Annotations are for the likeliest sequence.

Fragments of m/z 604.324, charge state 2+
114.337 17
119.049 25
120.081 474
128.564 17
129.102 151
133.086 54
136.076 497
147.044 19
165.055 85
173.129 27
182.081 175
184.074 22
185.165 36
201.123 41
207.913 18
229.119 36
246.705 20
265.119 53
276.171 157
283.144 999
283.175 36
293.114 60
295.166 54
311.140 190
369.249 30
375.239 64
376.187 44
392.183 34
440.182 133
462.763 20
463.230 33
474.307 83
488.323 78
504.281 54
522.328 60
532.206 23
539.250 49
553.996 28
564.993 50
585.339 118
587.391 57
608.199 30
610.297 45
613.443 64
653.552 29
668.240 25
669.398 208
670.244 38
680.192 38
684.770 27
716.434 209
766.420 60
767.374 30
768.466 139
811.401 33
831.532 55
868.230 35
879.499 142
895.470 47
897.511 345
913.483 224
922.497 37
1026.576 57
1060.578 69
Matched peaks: y1 +Y 182.081, y2 +L 295.166, y4 +KV 522.328, y5 +F 669.398, y6 +V 768.466, y7 +E 897.511, y8 +Y 1060.578, b2 +FY 311.140, b3 +E 440.182, b4 +V 539.250, b7 +FKV 913.483, b8 +L 1026.576, y7-H2O 879.499, b7-H2O 895.470, a2 283.144, int. EV-CO 201.123, int. EV 229.119, int. YE-CO 265.119, int. FK 276.171, int. YE 293.114, int. VFK 375.239, int. EVF 376.187, int. YEV 392.183, int. VFKV 474.307, int. FKVL 488.323, int. EVFK 504.281, imm F 120.081, imm Y 136.076
Rank 1: FYEVFKVLY (99%)
Mods: none
Elemental formula: C63H86N10O14
Calculated mass: 1206.6325 Da
Backbone bonds with an ion: 7 of 8
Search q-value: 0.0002
Measured neutral mass: 1206.633 Da

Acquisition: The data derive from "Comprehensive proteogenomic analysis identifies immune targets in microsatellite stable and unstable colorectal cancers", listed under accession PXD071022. Sample species: Homo sapiens. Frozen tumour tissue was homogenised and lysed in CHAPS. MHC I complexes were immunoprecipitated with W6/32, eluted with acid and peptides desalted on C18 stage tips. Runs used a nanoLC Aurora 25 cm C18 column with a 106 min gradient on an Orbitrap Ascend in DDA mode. Experimental condition: material: primary tumor tissue (colon); clinical group: colorectal adenocarcinoma; extract: HLA class I peptides (W6/32 immunoprecipitation). Digestion: none; peptides measured without protease treatment. The instrument used was Orbitrap Ascend.